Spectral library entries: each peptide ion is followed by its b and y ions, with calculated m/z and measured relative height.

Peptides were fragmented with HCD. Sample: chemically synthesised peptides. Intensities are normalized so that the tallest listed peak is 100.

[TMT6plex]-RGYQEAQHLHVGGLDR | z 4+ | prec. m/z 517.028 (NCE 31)
1) 175.119 / 5.0 "y1"
2) 377.204 / 10.0 "y7 2+"
3) 400.542 / 4.0 "b8 3+"
4) 433.746 / 2.0 "y8 2+"
5) 438.237 / 2.0 "b9 3+"
6) 460.251 / 1.0 "y4"
7) 483.923 / 9.0 "b10 3+"
8) 516.946 / 4.0 "b11 3+"
9) 517.273 / 100.0 "y5"
10) 531.780 / 10.0 "b7 2+"
11) 600.310 / 18.0 "b8 2+"
12) 616.341 / 12.0 "y6"
13) 630.997 / 4.0 "b15 3+"
14) 656.852 / 10.0 "b9 2+"
15) 753.400 / 6.0 "y7"
16) 1062.553 / 3.0 "b7"

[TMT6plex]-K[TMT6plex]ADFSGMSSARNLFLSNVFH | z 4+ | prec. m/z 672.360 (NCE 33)
1) 156.077 / 100.0 "y1"
2) 294.218 / 1.1 "b1 2+"
3) 303.145 / 27.3 "y2"
4) 387.250 / 31.8 "b3 2+"
5) 402.214 / 2.3 "y3"
6) 460.784 / 1.1 "b4 2+"
7) 504.300 / 3.4 "b5 2+"
8) 532.811 / 3.4 "b6 2+"
9) 532.957 / 1.1 "b11 3+"
10) 570.971 / 2.3 "b12 3+"
11) 587.428 / 2.3 "b1"
12) 598.331 / 3.4 "b7 2+"
13) 603.289 / 2.3 "y5"
14) 608.666 / 6.8 "b13 3+"
15) 641.847 / 2.3 "b8 2+"
16) 657.689 / 14.8 "b14 3+"
17) 695.384 / 18.2 "b15 3+"
18) 724.394 / 21.6 "b16 3+"
19) 762.409 / 77.3 "b17 3+"
20) 795.431 / 23.9 "b18 3+"
21) 844.454 / 9.1 "b19 3+"
22) 986.030 / 3.4 "b14 2+"
23) 1042.572 / 2.3 "b15 2+"
24) 1086.088 / 4.5 "b16 2+"
25) 1143.109 / 26.1 "b17 2+"
26) 1192.643 / 5.7 "b18 2+"

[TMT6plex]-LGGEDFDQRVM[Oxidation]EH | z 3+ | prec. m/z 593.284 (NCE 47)
1) 156.077 / 100.0 "y1"
2) 285.119 / 3.0 "y2"
3) 343.254 / 18.0 "b1"
4) 400.276 / 13.0 "b2"
5) 457.297 / 16.0 "b3"
6) 586.340 / 13.0 "b4"
7) 624.315 / 4.0 "b9 2+"
8) 701.367 / 28.0 "b5"
9) 848.435 / 2.0 "b6"
10) 963.462 / 7.0 "b7"
11) 1091.521 / 2.0 "b8"

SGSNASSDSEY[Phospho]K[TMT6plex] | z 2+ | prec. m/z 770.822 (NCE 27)
1) 145.061 / 7.0 "b2"
2) 346.136 / 26.0 "b4"
3) 376.276 / 35.0 "y1"
4) 417.173 / 84.0 "b5"
5) 504.205 / 24.0 "b6"
6) 562.739 / 14.0 "y7 2+"
7) 598.258 / 17.0 "y8 2+"
8) 619.305 / 48.0 "y2"
9) 655.279 / 16.0 "y9 2+"
10) 698.795 / 12.0 "y10 2+"
11) 706.264 / 12.0 "b8"
12) 748.348 / 29.0 "y3"
13) 835.380 / 81.0 "y4"
14) 950.407 / 67.0 "y5"
15) 1037.439 / 79.0 "y6"
16) 1124.471 / 100.0 "y7"
17) 1195.508 / 23.0 "y8"

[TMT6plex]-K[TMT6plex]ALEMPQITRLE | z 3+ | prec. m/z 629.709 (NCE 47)
1) 148.060 / 5.0 "y1"
2) 261.145 / 7.0 "y2"
3) 294.218 / 26.0 "b1 2+"
4) 329.736 / 40.0 "b2 2+"
5) 386.278 / 37.0 "b3 2+"
6) 417.246 / 5.0 "y3"
7) 450.800 / 100.0 "b4 2+"
8) 516.320 / 43.0 "b5 2+"
9) 518.293 / 10.0 "y4"
10) 564.846 / 6.0 "b6 2+"
11) 587.428 / 17.0 "b1"
12) 628.875 / 10.0 "b7 2+"
13) 631.377 / 9.0 "y5"
14) 658.465 / 11.0 "b2"
15) 759.436 / 8.0 "y6"
16) 771.549 / 7.0 "b3"
17) 856.489 / 21.0 "y7"
18) 900.592 / 13.0 "b4"
19) 987.529 / 8.0 "y8"
20) 1031.632 / 4.0 "b5"
21) 1116.572 / 3.0 "y9"
22) 1229.656 / 2.0 "y10"
23) 1300.693 / 4.0 "y11"

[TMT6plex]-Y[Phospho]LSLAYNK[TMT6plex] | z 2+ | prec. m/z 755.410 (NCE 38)
1) 376.276 / 67.0 "y1"
2) 473.200 / 100.0 "b1"
3) 490.319 / 66.0 "y2"
4) 586.284 / 44.0 "b2"
5) 653.382 / 57.0 "y3"
6) 673.316 / 40.0 "b3"
7) 724.419 / 65.0 "y4"
8) 786.400 / 47.0 "b4"
9) 837.503 / 27.0 "y5"
10) 857.437 / 56.0 "b5"
11) 924.535 / 28.0 "y6"
12) 1020.500 / 14.0 "b6"
13) 1037.619 / 21.0 "y7"
14) 1134.543 / 17.0 "b7"

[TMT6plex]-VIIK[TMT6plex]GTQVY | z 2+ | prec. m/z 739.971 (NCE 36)
1) 182.081 / 3.0 "y1"
2) 281.150 / 2.0 "y2"
3) 329.239 / 43.0 "b1"
4) 442.323 / 39.0 "b2"
5) 456.836 / 19.0 "b4 2+"
6) 485.347 / 10.0 "b5 2+"
7) 535.871 / 32.0 "b6 2+"
8) 555.407 / 23.0 "b3"
9) 599.900 / 100.0 "b7 2+"
10) 649.434 / 34.0 "b8 2+"
11) 912.665 / 3.0 "b4"
12) 924.535 / 16.0 "y6"
13) 1037.619 / 13.0 "y7"
14) 1070.734 / 2.0 "b6"
15) 1150.703 / 18.0 "y8"
16) 1198.792 / 1.0 "b7"

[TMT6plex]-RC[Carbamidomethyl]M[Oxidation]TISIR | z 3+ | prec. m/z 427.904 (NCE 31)
1) 175.119 / 93.0 "y1"
2) 193.639 / 12.0 "b1 2+"
3) 244.663 / 4.0 "y4 2+"
4) 273.655 / 11.0 "b2 2+"
5) 288.203 / 9.0 "y2"
6) 347.172 / 6.0 "b3 2+"
7) 375.235 / 100.0 "y3"
8) 386.271 / 4.0 "b1"
9) 397.696 / 7.0 "b4 2+"
10) 448.720 / 1.0 "y7 2+"
11) 454.238 / 13.0 "b5 2+"
12) 488.319 / 91.0 "y4"
13) 497.754 / 69.0 "b6 2+"
14) 546.302 / 7.0 "b2"
15) 554.296 / 17.0 "b7 2+"
16) 589.367 / 43.0 "y5"
17) 736.402 / 2.0 "y6"
18) 896.433 / 2.0 "y7"
19) 994.501 / 5.0 "b6"

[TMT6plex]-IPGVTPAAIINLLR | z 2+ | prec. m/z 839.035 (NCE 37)
1) 175.119 / 11.0 "y1"
2) 288.203 / 2.0 "y2"
3) 343.254 / 99.0 "b1"
4) 401.287 / 2.0 "y3"
5) 440.307 / 1.0 "b2"
6) 490.816 / 2.0 "y9 2+"
7) 497.328 / 4.0 "b3"
8) 515.330 / 2.0 "y4"
9) 596.397 / 6.0 "b4"
10) 628.414 / 3.0 "y5"
11) 667.911 / 4.0 "y13 2+"
12) 697.445 / 7.0 "b5"
13) 741.498 / 2.0 "y6"
14) 812.535 / 3.0 "y7"
15) 865.534 / 1.0 "b7"
16) 883.572 / 2.0 "y8"
17) 936.572 / 6.0 "b8"
18) 980.625 / 24.0 "y9"
19) 1049.656 / 3.0 "b9"
20) 1081.673 / 9.0 "y10"
21) 1162.740 / 1.0 "b10"
22) 1180.741 / 2.0 "y11"
23) 1237.763 / 5.0 "y12"
24) 1334.815 / 100.0 "y13"

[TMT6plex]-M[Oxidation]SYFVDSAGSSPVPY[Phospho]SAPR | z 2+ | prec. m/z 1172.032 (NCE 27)
1) 272.172 / 4.0 "y2"
2) 343.209 / 1.0 "y3"
3) 377.206 / 2.0 "b1"
4) 430.241 / 1.0 "y4"
5) 464.238 / 1.0 "b2"
6) 627.301 / 2.0 "b3"
7) 770.323 / 14.0 "y6"
8) 774.369 / 2.0 "b4"
9) 873.438 / 4.0 "b5"
10) 966.444 / 6.0 "y8"
11) 988.465 / 10.0 "b6"
12) 1053.476 / 3.0 "y9"
13) 1075.497 / 1.0 "b7"
14) 1140.509 / 100.0 "y10"
15) 1146.534 / 3.0 "b8"
16) 1197.530 / 4.0 "y11"
17) 1203.555 / 1.0 "b9"
18) 1268.567 / 1.0 "y12"
19) 1290.587 / 1.0 "b10"
20) 1355.599 / 9.0 "y13"
21) 1377.619 / 2.0 "b11"
22) 1470.626 / 2.0 "y14"
23) 1569.694 / 1.0 "y15"
24) 1573.741 / 5.0 "b13"
25) 1716.763 / 1.0 "y16"

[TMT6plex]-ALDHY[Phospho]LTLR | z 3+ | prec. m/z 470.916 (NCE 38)
1) 175.119 / 29.0 "y1"
2) 288.203 / 8.0 "y2"
3) 301.207 / 14.0 "b1"
4) 333.692 / 40.0 "b4 2+"
5) 389.251 / 21.0 "y3"
6) 414.291 / 12.0 "b2"
7) 441.715 / 16.0 "y6 2+"
8) 455.207 / 23.0 "b5 2+"
9) 499.229 / 3.0 "y7 2+"
10) 502.335 / 41.0 "y4"
11) 511.749 / 5.0 "b6 2+"
12) 529.318 / 100.0 "b3"
13) 555.771 / 2.0 "y8 2+"
14) 562.273 / 2.0 "b7 2+"
15) 666.377 / 11.0 "b4"
16) 745.364 / 29.0 "y5"
17) 882.423 / 3.0 "y6"
18) 997.450 / 2.0 "y7"

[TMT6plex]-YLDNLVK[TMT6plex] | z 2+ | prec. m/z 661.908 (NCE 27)
1) 376.276 / 46.0 "y1"
2) 393.234 / 33.0 "b1"
3) 475.344 / 19.0 "y2"
4) 506.318 / 22.0 "b2"
5) 588.428 / 8.0 "y3"
6) 621.345 / 100.0 "b3"
7) 702.471 / 78.0 "y4"
8) 817.498 / 18.0 "y5"
9) 848.472 / 10.0 "b5"
10) 930.582 / 29.0 "y6"
11) 947.540 / 26.0 "b6"

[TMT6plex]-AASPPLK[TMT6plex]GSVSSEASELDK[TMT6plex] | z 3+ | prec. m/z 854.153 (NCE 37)
1) 301.207 / 32.0 "b1"
2) 372.244 / 39.0 "b2"
3) 376.276 / 100.0 "y1"
4) 459.276 / 61.0 "b3"
5) 491.303 / 15.0 "y2"
6) 556.329 / 2.0 "b4"
7) 562.366 / 22.0 "b7 2+"
8) 590.876 / 10.0 "b8 2+"
9) 604.387 / 17.0 "y3"
10) 634.392 / 22.0 "b9 2+"
11) 683.927 / 14.0 "b10 2+"
12) 727.443 / 12.0 "b11 2+"
13) 733.429 / 5.0 "y4"
14) 766.466 / 6.0 "b6"
15) 770.959 / 6.0 "b12 2+"
16) 820.461 / 13.0 "y5"
17) 835.480 / 13.0 "b13 2+"
18) 870.998 / 10.0 "b14 2+"
19) 891.498 / 14.0 "y6"
20) 897.996 / 10.0 "y13 2+"
21) 914.514 / 4.0 "b15 2+"
22) 979.036 / 9.0 "b16 2+"
23) 1003.065 / 6.0 "y15 2+"
24) 1020.541 / 4.0 "y7"
25) 1035.578 / 3.0 "b17 2+"
26) 1051.591 / 28.0 "y16 2+"
27) 1093.091 / 10.0 "b18 2+"
28) 1095.107 / 6.0 "y17 2+"
29) 1107.573 / 6.0 "y8"
30) 1130.625 / 6.0 "y18 2+"
31) 1194.605 / 18.0 "y9"
32) 1293.674 / 3.0 "y10"
33) 1380.706 / 3.0 "y11"
34) 1437.727 / 7.0 "y12"

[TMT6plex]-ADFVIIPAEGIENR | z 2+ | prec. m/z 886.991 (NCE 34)
1) 175.119 / 21.0 "y1"
2) 289.162 / 41.0 "y2"
3) 301.207 / 26.0 "b1"
4) 416.234 / 100.0 "b2"
5) 418.204 / 2.0 "y3"
6) 563.303 / 47.0 "b3"
7) 588.310 / 39.0 "y5"
8) 662.371 / 73.0 "b4"
9) 717.353 / 3.0 "y6"
10) 775.455 / 84.0 "b5"
11) 788.390 / 4.0 "y7"
12) 885.442 / 82.0 "y8"
13) 888.539 / 78.0 "b6"
14) 998.527 / 29.0 "y9"
15) 1056.629 / 2.0 "b8"
16) 1111.611 / 27.0 "y10"
17) 1185.672 / 6.0 "b9"
18) 1210.679 / 13.0 "y11"
19) 1242.693 / 3.0 "b10"
20) 1355.777 / 2.0 "b11"
21) 1357.747 / 30.0 "y12"
22) 1472.774 / 8.0 "y13"
23) 1484.820 / 2.0 "b12"
24) 1598.863 / 2.0 "b13"